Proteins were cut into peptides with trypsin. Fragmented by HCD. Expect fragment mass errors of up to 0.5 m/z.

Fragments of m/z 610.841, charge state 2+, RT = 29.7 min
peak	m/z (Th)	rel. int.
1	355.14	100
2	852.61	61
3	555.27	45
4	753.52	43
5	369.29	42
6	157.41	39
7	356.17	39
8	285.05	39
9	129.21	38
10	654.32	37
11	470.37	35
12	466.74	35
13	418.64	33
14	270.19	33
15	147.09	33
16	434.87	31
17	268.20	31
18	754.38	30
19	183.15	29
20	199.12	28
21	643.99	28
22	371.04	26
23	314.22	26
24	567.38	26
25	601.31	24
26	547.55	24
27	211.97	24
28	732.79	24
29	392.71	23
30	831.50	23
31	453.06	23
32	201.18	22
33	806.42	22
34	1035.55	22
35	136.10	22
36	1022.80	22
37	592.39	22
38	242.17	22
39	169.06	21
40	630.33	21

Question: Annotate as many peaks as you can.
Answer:
b2	199.12
a3	242.17
b3	270.19
b4	369.29
y4	555.27
b6	567.38
y5	654.32
y6	753.52
y7	852.61
y9	1022.80

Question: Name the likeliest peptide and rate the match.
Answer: TPAVVVVHENR
Conf.: 99%